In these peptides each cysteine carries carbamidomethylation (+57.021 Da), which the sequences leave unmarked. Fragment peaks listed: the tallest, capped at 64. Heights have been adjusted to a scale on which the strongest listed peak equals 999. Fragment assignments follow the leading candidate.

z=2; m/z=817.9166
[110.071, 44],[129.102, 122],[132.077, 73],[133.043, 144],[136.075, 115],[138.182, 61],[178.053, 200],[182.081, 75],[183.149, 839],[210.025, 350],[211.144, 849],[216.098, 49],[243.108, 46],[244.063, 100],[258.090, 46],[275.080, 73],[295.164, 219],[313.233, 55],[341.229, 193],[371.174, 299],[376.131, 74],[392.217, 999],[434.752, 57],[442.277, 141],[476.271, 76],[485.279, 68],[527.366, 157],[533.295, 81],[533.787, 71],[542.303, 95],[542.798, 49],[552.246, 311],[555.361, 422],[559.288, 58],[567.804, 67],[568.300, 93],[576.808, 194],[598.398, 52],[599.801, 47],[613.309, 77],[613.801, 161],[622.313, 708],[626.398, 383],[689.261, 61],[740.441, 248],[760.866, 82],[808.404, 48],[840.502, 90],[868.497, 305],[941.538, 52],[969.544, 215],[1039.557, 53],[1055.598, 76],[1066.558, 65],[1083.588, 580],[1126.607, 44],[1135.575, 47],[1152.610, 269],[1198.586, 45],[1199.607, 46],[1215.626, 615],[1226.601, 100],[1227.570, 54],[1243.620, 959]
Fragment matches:
mz,ion
182.081,y(1) +Y
295.164,y(2) +L
392.217,y(3) +P
552.246,y(4) +C
341.229,b(3) +RAI
442.277,b(4) +T
555.361,b(5) +I
626.398,b(6) +A
740.441,b(7) +N
868.497,b(8) +Q
434.752,b(8)^2
969.544,b(9) +T
485.279,b(9)^2
1083.588,b(10) +N
542.303,b(10)^2
1243.620,b(11) +C
622.313,b(11)^2
476.271,b(9)-18^2
1066.558,b(10)-17
533.295,b(10)-18^2
533.787,b(10)-17^2
1226.601,b(11)-17
613.309,b(11)-18^2
613.801,b(11)-17^2
313.233,a(3)
527.366,a(5)
840.502,a(8)
1055.598,a(10)
1215.626,a(11)
183.149,internal PL-28
211.144,internal PL
216.098,internal TN
243.108,internal NQ
258.090,internal CP
275.080,internal NC
371.174,internal CPL
376.131,internal TNC
133.043,C(cam) immonium
136.075,Y immonium
Peptide call: RAITIANQTNCPLY
Estimated probability: 99%
Mods: only the fixed ones
Elemental formula: C70H115N21O22S
Calculated mass: 1633.8246 Da
Precursor mass error: -3.7 ppm
Share of listed intensity explained: 81%
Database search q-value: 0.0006
Species: Homo sapiens
Observed mass: 1633.819 Da
Termini: one end was not made by the enzyme
Order not shown by the fragments: R1-I3

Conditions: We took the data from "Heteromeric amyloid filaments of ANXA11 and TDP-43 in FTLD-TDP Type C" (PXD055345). Derived from Homo sapiens. Experimental condition: material: prefrontal cortex, sarkosyl-insoluble filament extract; clinical group: FTLD-TDP type C; extract: sarkosyl-insoluble, chymotrypsin digest; fraction: 4. Digest: chymotrypsin. Fragmentation by HCD; spectra measured on Q Exactive Plus.